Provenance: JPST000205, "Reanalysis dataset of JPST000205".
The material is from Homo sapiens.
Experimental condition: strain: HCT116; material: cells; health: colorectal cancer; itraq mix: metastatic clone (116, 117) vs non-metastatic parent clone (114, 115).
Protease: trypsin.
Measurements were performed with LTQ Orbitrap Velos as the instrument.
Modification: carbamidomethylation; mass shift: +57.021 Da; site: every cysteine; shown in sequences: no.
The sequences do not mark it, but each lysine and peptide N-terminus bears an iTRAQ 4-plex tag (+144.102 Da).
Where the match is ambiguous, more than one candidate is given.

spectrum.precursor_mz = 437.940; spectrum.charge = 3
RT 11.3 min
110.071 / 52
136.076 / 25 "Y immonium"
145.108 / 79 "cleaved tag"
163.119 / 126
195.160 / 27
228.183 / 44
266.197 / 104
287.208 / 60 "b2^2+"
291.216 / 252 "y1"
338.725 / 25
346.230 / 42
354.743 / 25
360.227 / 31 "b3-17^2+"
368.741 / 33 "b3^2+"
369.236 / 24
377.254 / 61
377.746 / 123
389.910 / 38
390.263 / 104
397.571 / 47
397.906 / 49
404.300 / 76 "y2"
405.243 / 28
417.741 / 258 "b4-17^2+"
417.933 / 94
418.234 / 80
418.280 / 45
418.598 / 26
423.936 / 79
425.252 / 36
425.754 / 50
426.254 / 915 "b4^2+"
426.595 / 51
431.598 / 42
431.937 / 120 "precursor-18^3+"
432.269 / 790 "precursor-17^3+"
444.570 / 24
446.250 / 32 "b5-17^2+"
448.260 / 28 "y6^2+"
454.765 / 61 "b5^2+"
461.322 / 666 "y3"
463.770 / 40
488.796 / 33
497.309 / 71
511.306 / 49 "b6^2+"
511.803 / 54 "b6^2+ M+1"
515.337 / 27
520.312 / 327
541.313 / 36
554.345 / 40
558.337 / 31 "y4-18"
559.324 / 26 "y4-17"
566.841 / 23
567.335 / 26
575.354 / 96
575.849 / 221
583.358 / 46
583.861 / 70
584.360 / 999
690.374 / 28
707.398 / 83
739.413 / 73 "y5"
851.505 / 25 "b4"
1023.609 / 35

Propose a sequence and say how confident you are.
KRYDGLK - 99%